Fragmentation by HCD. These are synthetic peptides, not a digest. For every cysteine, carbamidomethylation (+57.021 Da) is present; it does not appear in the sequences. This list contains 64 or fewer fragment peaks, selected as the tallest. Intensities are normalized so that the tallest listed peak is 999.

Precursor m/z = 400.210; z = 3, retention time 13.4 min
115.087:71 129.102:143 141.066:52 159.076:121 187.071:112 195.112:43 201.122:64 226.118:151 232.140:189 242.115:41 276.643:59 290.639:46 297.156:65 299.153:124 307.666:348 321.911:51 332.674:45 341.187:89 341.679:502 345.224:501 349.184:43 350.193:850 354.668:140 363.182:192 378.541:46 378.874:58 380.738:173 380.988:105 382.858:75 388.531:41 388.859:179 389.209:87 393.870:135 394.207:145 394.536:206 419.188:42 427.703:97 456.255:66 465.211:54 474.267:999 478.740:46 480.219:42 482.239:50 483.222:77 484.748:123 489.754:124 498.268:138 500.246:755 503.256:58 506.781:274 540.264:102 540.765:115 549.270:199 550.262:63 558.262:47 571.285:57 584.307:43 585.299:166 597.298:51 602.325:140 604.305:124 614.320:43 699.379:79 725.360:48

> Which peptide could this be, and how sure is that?
GEKGQPQELGR
Match confidence: near certain

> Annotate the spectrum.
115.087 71 n/a
129.102 143 n/a
141.066 52 n/a
159.076 121 a2
187.071 112 b2
195.112 43 n/a
201.122 64 n/a
226.118 151 internal QP
232.140 189 y2
242.115 41 b5-NH3 2+
276.643 59 n/a
290.639 46 b6-NH3 2+
297.156 65 b3-H2O
299.153 124 b6 2+
307.666 348 n/a
321.911 51 n/a
332.674 45 n/a
341.187 89 y6-H2O 2+
341.679 502 y6-NH3 2+
345.224 501 y3
349.184 43 n/a
350.193 850 y6 2+
354.668 140 b7-NH3 2+
363.182 192 b7 2+
378.541 46 n/a
378.874 58 n/a
380.738 173 n/a
380.988 105 n/a
382.858 75 n/a
388.531 41 n/a
388.859 179 n/a
389.209 87 n/a
393.870 135 n/a
394.207 145 parent-H2O 3+
394.536 206 parent-NH3 3+
419.188 42 b8-NH3 2+
427.703 97 b8 2+
456.255 66 y4-H2O
465.211 54 n/a
474.267 999 y4
478.740 46 n/a
480.219 42 n/a
482.239 50 b5-H2O
483.222 77 b5-NH3
484.748 123 n/a
489.754 124 n/a
498.268 138 y9-NH3 2+
500.246 755 b5
503.256 58 n/a
506.781 274 y9 2+
540.264 102 n/a
540.765 115 n/a
549.270 199 n/a
550.262 63 n/a
558.262 47 n/a
571.285 57 n/a
584.307 43 n/a
585.299 166 y5-NH3
597.298 51 b6
602.325 140 y5
604.305 124 n/a
614.320 43 n/a
699.379 79 y6
725.360 48 b7

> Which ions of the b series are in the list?
b2, b5, b6, b7 and b8.